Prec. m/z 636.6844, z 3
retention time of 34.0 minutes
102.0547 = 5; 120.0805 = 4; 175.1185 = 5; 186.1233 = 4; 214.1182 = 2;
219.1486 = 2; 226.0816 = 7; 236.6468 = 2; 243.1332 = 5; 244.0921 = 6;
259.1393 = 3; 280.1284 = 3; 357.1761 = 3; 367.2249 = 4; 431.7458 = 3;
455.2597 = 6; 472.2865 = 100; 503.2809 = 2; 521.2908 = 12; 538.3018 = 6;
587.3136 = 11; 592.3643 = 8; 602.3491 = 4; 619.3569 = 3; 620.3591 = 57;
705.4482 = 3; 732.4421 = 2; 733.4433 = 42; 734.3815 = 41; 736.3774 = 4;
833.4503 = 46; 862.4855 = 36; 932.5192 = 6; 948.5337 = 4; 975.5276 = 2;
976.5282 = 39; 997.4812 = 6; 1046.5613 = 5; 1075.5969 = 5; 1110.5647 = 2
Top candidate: [+229.1629]-FGSVLENVVFDPVTR, probability 99%
Precursor error: -2.2 ppm | Share of listed intensity explained: 93% | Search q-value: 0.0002 | Precursor neutral mass: 1907.031 Da | Stretches of unproven order: F1-S3, P12-T14
Explained peaks: 102.0547 = immonium E, 120.0805 = immonium F, 175.1185 = y1, 186.1233 = internal NV-CO, 214.1182 = internal NV, 226.0816 = internal EN-H2O, 236.6468 = y4++, 243.1332 = internal LE, 244.0921 = internal EN, 259.1393 = y2-NH3, 357.1761 = internal LEN, 455.2597 = y4-NH3, 472.2865 = y4, 503.2809 = b3-H2O, 521.2908 = b3, 587.3136 = y5, 592.3643 = a4, 602.3491 = b4-H2O, 620.3591 = b4, 705.4482 = a5, 733.4433 = b5, 734.3815 = y6, 833.4503 = y7, 862.4855 = b6, 932.5192 = y8, 948.5337 = a7, 976.5282 = b7, 1046.5613 = y9, 1075.5969 = b8

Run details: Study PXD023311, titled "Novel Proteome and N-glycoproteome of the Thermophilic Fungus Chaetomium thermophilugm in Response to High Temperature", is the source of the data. Species: Thermochaetoides thermophila. Conditions of this sample: strain: CGMCC 3.17990; material: mycelium; medium: CCM medium; time: 3 days growth; temperature: 30, 50 and 55 °C mixed in one TMT set; fraction: 14. The digestion used trypsin. Instrument: Q Exactive Plus, HCD.